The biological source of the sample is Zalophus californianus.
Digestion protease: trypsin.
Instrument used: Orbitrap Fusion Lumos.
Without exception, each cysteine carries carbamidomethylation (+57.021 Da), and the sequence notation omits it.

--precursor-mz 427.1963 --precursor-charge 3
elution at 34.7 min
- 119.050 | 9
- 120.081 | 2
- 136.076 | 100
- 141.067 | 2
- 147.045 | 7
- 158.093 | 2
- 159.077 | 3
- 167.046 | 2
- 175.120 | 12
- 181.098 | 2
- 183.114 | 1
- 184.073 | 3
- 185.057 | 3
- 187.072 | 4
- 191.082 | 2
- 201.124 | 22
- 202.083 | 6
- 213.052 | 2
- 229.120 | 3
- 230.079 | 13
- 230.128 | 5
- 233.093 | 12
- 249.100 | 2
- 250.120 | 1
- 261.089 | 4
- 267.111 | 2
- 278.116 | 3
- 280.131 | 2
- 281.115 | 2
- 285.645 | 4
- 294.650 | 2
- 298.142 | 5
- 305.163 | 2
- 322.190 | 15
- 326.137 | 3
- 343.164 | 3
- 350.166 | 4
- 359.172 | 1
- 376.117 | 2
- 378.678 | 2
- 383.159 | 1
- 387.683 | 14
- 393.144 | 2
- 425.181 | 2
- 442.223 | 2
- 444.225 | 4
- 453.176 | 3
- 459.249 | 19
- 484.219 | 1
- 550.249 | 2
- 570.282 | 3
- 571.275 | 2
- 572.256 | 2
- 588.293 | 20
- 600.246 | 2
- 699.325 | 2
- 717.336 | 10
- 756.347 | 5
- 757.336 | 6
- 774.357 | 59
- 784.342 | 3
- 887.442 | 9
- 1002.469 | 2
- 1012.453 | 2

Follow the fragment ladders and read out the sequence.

The precursor at m/z 427.1963 with charge 3+ has a neutral mass of 1278.567 Da.

The y-ion series, read from the C-terminus, with a start of 19.018 (water plus a proton):
y1 175.120: +156.102 = R
y2 322.190: +147.070 = F
y3 459.249: +137.059 = H
y4 588.293: +129.044 = E
y5 717.336: +129.043 = E
y6 774.357: +57.021 = G
y7 887.442: +113.085 = L/I
y8 1002.469: +115.027 = D
Mass difference, last y ion to MH+: 277.11 = a mass that would fit N + Y

Reading from the N-terminal end, the b series starts at a proton (1.007):
b2 278.116: +277.109 = a mass that would fit N + Y
b3 393.144: +115.028 = D

Sequence with mass gaps: [277.109]DLGEEHFR. Mass does not tell L from I, so L stands for either.

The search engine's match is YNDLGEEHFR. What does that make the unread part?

YN accounts for the 277.109 gap (calc. 277.106).
Total: 1278.563 Da calculated, 1278.567 Da from the precursor.

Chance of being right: 99%
Peaks accounted for:
mz,ion
175.120,y1
322.190,y2
459.249,y3
230.128,y3²⁺
588.293,y4
294.650,y4²⁺
717.336,y5
359.172,y5²⁺
774.357,y6
387.683,y6²⁺
887.442,y7
444.225,y7²⁺
1002.469,y8
278.116,b2
393.144,b3
158.093,y1-NH3
305.163,y2-NH3
442.223,y3-NH3
570.282,y4-H2O
285.645,y4-H2O²⁺
699.325,y5-H2O
350.166,y5-H2O²⁺
756.347,y6-H2O
757.336,y6-NH3
378.678,y6-H2O²⁺
550.249,y9-NH3²⁺
261.089,b2-NH3
376.117,b3-NH3
250.120,a2
159.077,internal-GE-CO
187.072,internal-GE
201.124,internal-DL-CO
202.083,internal-ND-CO
229.120,internal-DL
230.079,internal-ND
249.100,internal-EH-H2O
267.111,internal-EH
343.164,internal-NDL
453.176,internal-GEEH
120.081,imm F
136.076,imm Y